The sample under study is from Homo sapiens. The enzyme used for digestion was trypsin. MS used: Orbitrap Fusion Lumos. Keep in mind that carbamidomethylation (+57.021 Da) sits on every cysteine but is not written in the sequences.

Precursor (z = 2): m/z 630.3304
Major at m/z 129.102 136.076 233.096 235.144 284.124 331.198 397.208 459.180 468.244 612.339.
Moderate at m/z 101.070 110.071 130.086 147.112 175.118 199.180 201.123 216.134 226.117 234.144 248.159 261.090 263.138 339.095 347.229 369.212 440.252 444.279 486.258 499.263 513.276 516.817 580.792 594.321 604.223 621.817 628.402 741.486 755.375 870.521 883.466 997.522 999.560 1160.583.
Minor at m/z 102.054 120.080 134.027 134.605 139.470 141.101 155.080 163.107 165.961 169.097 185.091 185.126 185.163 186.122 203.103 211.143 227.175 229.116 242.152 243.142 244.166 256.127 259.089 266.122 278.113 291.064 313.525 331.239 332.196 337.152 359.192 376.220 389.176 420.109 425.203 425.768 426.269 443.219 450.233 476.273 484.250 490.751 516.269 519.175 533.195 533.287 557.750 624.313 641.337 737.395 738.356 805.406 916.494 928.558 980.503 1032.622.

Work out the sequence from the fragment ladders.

A neutral mass of 1258.646 Da follows from the precursor at m/z 630.3304 with charge 2+.

In the y series, reading runs from the C-terminus and begins at water plus a proton (19.018):
y1 147.112: +128.094 = K
y2 248.159: +101.047 = T
y3 376.220: +128.061 = Q
y4 513.276: +137.056 = H
y5 641.337: +128.061 = Q
y6 755.375: +114.038 = N
y7 883.466: +128.091 = K
y8 997.522: +114.056 = N
y9 1160.583: +163.061 = Y
Final y -> MH+: 99.07 = V

This spectrum was matched to VYNKNQHQTK, which has a computed mass of 1258.642 Da.

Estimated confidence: very high, 99%
Annotation: 101.070 is imm. Q | 110.071 is imm. H | 129.102 is y_1-H2O | 130.086 is y_1-NH3 | 136.076 is imm. Y | 147.112 is y_1 | 235.144 is a_2 | 248.159 is y_2 | 263.138 is b_2 | 359.192 is y_3-NH3 | 376.220 is y_3 | 490.751 is y_8-NH3++ | 499.263 is y_8++ | 513.276 is y_4 | 580.792 is y_9++ | 621.817 is precursor-NH3++ | 624.313 is y_5-NH3 | 641.337 is y_5 | 738.356 is y_6-NH3 | 755.375 is y_6 | 883.466 is y_7 | 980.503 is y_8-NH3 | 997.522 is y_8 | 1160.583 is y_9